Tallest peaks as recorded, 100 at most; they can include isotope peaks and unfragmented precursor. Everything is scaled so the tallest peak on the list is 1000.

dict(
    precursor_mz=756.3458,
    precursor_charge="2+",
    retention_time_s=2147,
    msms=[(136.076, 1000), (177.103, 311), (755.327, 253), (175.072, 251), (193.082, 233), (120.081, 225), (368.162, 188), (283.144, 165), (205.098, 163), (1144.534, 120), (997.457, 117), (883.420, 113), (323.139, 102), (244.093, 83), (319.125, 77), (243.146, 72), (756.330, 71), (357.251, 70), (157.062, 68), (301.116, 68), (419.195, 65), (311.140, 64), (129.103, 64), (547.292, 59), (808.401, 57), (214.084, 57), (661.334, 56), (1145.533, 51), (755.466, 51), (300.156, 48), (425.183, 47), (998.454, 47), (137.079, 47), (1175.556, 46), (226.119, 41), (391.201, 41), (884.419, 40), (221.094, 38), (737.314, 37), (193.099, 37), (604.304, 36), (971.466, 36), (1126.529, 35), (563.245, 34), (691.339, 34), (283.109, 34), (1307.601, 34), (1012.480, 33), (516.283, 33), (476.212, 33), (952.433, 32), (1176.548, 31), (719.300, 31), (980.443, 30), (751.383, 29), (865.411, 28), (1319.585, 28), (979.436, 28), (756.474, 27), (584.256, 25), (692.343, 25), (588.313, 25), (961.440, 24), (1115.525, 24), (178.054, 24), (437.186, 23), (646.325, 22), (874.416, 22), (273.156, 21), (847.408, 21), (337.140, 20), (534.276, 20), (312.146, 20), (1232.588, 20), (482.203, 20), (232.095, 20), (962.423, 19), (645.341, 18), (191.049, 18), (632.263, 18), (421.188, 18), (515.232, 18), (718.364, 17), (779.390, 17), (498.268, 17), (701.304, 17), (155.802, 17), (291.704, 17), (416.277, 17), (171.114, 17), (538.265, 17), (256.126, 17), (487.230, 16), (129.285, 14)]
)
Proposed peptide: GFYFNKPTGYGSSS
Certainty: very high
Also possible: none
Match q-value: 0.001 | Neutral mass: 1510.677 Da | Order not shown by the fragments: G1-F2, K6-G9
Marked peaks:
136.08: immonium Y
177.10: a2
175.07: y2-H2O
193.08: y2
120.08: immonium F
368.16: b3
283.14: internal FY-CO
205.10: b2
1144.53: y11
997.46: y10
883.42: y9
319.13: y4-H2O
243.15: internal NK
419.20: b7-NH3++
311.14: internal FY
214.08: internal GSS-H2O
1145.53: y11 iso1
425.18: internal YFN
998.45: y10 iso1
137.08: immonium Y iso1
1175.56: b10
884.42: y9 iso1
221.09: internal GY
737.31: y8-H2O
193.10: internal GY-CO
1126.53: y11-H2O
563.25: internal PTGYGS
1307.60: y12
1012.48: b9
980.44: y10-NH3
865.41: y9-H2O
337.14: y4
312.15: internal FY iso1
1232.59: b11
232.10: internal GSS
515.23: b4

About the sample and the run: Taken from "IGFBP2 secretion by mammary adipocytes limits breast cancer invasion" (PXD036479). The analysed material came from Homo sapiens. The study asks how IGFBP2 secreted by breast adipocytes limits breast cancer invasion. To find IGFBP2 binding partners, MDA-MB-231 cells were incubated with fibroblast-conditioned medium containing IGFBP2-Clover or recombinant GFP as control, and the medium was cross-linked and GFP-trap immunoprecipitated for label-free proteomics. Sample details: material: conditioned medium; extract: GFP-trap immunoprecipitation after DTBP cross-linking. The proteins underwent trypsin digestion. These are HCD spectra acquired on Q Exactive HF.